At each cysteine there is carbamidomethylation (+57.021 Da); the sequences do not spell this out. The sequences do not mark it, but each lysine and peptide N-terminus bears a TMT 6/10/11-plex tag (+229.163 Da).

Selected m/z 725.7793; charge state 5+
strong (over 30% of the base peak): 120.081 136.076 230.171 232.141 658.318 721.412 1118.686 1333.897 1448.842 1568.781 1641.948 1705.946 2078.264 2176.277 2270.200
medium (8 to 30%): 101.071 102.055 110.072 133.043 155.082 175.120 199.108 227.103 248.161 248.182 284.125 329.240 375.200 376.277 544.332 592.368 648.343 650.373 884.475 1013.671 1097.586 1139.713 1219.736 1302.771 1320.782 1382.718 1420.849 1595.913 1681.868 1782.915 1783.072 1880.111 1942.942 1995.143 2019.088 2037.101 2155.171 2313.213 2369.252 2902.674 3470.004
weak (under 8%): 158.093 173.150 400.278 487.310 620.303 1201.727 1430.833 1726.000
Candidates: {"TESTLKTTQFSCTLGEKFEETTADGR": "high"}
Modified residues: only the fixed ones
Precursor mass error: +0.1 ppm
Explained intensity: 43%
Bond coverage: 14 of 25
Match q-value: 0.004
Protein match: Fatty acid-binding protein 5 (FABP5, Q01469)
Residues: 56-81
Protein's organism: Homo sapiens
Peak assignments: cleaved tag at 230.17, F immonium at 120.08, b9 at 1448.84, b6 at 1118.69, y12 at 1568.78, y2 at 232.14, y1 at 175.12, b8 at 1320.78, b7 at 1219.74, b10 at 1595.91, a9 at 1420.85, y14 at 1782.92, C(cam) immonium at 133.04, b4 at 648.34, Q immonium at 101.07, E immonium at 102.06, y13 at 1681.87, y10 at 1382.72, y15 at 1942.94, int GEK at 544.33, b8-H2O at 1302.77, b9-H2O at 1430.83, b7-H2O at 1201.73, y6 at 620.30, y1-NH3 at 158.09

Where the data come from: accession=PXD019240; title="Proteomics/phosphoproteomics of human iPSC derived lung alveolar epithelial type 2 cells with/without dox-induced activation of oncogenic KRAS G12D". The biological source of the sample is Homo sapiens. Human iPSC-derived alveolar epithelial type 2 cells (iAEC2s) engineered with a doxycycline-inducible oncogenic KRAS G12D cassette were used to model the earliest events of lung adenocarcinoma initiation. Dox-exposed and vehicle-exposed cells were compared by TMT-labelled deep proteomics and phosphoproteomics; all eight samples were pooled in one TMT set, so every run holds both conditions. Recorded for this sample: strain: iPSC line with NKX2-1 GFP and SFTPC tdTomato reporters; material: iPSC-derived alveolar epithelial type 2 cells; genotype: doxycycline-inducible KRAS G12D in AAVS1; extract: whole proteome; tmt mix: doxycycline vs vehicle. The digesting enzyme was trypsin. Acquisition instrument: Q Exactive HF-X. Multiply charged fragments may be listed at their singly charged m/z, since the data were charge-deconvoluted.